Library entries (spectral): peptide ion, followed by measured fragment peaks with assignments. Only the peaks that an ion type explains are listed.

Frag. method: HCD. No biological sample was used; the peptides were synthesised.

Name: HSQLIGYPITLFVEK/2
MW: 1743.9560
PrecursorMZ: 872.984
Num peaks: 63
110.071 999 immonium H
120.081 176 immonium F
129.102 132 y1-H2O
130.086 90 y1-NH3
136.075 48 immonium Y
147.112 194 y1
183.148 72 internal PI-CO
197.103 105 a2
207.087 64 b2-H2O
211.144 48 internal PI
215.138 52 internal IT
216.097 190 internal SQ
219.149 64 internal FV-CO
225.098 830 b2
229.118 34 internal VE
247.144 56 internal FV
258.144 300 y2-H2O
261.159 39 internal LF
276.154 251 y2
294.180 334 internal PIT-H2O
312.190 176 internal PIT
329.180 144 internal SQL
335.145 168 b3-H2O
353.155 375 b3
362.207 69 internal TLF
375.222 267 y3
400.208 65 b7²⁺
425.277 98 internal PITL
438.246 209 a4
448.733 113 b8²⁺
466.239 602 b4
505.273 45 b9²⁺
522.291 355 y4
546.794 168 b10-H2O²⁺
551.327 154 a5
555.799 134 b10²⁺
561.311 102 b5-H2O
572.343 127 internal PITLF
579.323 370 b5
603.337 133 b11-H2O²⁺
635.373 159 y5
636.347 179 b6
671.407 99 internal PITLFV
736.425 217 y6
771.414 131 a7
781.399 132 b7-H2O
799.408 653 b7
849.504 37 y7
863.977 176 precursor-H2O²⁺
864.479 226 precursor-H2O²⁺+i
946.557 538 y8
1009.544 109 b9
1092.587 187 b10-H2O
1109.625 84 y9
1110.596 166 b10
1166.641 428 y10
1205.664 71 b11-H2O
1223.673 106 b11
1279.728 198 y11
1370.755 72 b12
1392.820 106 y12
1503.833 50 y13-NH3
1520.871 69 y13
Confidence: firm